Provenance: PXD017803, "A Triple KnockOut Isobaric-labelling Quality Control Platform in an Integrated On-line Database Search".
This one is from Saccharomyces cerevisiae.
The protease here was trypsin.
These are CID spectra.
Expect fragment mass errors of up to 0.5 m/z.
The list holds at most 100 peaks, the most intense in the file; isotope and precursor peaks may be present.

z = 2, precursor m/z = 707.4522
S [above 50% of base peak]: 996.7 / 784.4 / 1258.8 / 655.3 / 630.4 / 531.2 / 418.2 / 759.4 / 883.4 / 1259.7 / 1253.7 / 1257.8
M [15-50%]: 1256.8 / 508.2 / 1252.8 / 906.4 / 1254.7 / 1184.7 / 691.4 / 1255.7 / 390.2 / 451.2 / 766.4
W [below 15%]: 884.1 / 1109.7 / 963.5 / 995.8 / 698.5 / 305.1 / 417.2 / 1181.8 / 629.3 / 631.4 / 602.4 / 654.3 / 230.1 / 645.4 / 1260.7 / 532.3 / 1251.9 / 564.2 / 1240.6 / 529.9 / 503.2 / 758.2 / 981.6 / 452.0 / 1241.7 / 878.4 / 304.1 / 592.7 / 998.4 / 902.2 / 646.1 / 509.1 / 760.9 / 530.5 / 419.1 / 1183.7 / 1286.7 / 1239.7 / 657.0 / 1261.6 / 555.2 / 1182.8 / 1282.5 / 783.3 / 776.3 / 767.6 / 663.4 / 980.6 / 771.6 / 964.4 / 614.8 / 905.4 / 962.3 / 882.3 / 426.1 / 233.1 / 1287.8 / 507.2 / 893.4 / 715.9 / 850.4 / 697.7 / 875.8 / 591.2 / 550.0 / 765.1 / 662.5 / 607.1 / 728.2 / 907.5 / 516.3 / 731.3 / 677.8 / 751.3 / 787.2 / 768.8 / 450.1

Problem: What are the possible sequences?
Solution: [iTRAQ8plex]-LLVEFGK[iTRAQ8plex], probability 99%

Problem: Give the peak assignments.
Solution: 390.2 = a1, 418.2 = b1, 419.1 = b1 iso1, 451.2 = y1, 452.0 = y1 iso1, 508.2 = y2, 509.1 = y2 iso1, 531.2 = b2, 532.3 = b2 iso1, 602.4 = a3, 630.4 = b3, 631.4 = b3 iso1, 655.3 = y3, 698.5 = prec-H2O(2+), 759.4 = b4, 766.4 = y4-H2O, 784.4 = y4, 883.4 = y5, 906.4 = b5, 907.5 = b5 iso1, 963.5 = b6, 964.4 = b6 iso1, 996.7 = y6

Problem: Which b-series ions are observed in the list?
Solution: b1, b2, b3, b4, b5 and b6.